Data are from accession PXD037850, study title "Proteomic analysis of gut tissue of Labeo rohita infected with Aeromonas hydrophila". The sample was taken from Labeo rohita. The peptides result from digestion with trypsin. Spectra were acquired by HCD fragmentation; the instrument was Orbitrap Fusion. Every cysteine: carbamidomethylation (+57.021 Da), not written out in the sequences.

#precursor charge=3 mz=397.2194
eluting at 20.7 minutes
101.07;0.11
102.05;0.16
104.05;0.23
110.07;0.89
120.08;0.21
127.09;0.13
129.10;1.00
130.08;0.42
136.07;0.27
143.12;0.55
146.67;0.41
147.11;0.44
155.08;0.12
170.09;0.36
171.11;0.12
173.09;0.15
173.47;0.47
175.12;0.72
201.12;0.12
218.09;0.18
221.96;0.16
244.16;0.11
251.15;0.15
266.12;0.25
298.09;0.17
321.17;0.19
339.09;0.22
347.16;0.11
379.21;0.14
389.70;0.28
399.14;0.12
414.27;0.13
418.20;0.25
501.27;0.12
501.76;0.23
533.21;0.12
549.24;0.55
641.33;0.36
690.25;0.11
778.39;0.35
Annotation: 175.12 y1 +R, 641.33 y5, 321.17 y5^2+, 778.39 y6 +H, 389.70 y6^2+, 171.11 b2 +AV, 501.27 y8-H2O^2+, 501.76 y8-NH3^2+, 143.12 a2, 379.21 int. QIH, 101.07 Q immonium, 110.07 H immonium
Best candidate: AVQIHHDTLR (confidence 90%)
Chemical formula: C51H84N18O15; Calculated monoisotopic mass: 1188.6364 Da; Intensity explained: 36%; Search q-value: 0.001